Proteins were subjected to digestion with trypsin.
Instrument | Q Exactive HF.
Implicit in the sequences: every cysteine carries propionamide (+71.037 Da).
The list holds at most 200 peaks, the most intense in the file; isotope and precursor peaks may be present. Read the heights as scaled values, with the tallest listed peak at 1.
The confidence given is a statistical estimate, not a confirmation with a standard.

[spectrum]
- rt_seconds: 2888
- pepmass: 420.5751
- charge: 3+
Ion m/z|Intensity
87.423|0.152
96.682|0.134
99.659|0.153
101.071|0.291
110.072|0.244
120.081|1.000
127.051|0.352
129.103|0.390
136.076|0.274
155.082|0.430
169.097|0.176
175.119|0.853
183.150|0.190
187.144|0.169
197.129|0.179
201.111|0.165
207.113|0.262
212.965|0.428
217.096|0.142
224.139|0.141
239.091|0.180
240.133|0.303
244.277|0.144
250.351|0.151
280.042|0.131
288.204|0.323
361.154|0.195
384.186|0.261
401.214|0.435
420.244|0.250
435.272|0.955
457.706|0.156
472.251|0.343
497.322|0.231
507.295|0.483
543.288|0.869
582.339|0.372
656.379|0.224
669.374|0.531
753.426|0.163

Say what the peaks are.
543.288: y5 | 175.119: y1 | 507.295: b6 | 401.214: y3 | 155.082: b2 | 472.251: y4 | 240.133: int. PAA | 384.186: y3-NH3 | 656.379: y6 | 201.111: y3++ | 753.426: y7

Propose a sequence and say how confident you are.
- GPLPAAPLAAPER	almost certain

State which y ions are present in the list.
y1, y3, y4, y5, y6 and y7.

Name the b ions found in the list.
b2 and b6.